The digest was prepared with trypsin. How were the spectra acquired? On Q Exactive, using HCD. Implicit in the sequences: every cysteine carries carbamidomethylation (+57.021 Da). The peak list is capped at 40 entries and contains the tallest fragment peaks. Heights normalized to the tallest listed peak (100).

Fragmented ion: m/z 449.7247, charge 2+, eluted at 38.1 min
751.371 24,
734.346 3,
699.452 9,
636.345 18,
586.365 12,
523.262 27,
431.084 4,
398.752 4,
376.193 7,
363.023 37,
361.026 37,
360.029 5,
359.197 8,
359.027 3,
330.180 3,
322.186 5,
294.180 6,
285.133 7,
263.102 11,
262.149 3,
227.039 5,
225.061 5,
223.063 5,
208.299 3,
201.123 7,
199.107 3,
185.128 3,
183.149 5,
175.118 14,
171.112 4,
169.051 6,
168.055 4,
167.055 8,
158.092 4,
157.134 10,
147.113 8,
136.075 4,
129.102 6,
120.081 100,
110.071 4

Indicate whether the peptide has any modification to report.
Yes, specifically deamidation on N2.

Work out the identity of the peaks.
120.081,immonium F
158.092,y1-NH3
175.118,y1
262.149,y2
263.102,b2
636.345,y5
734.346,y6-NH3
751.371,y6

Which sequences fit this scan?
{"FN[+0.9840]LFNSR": "99%"}

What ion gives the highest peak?
m/z 120.081 = immonium F; the immonium ion of phenylalanine.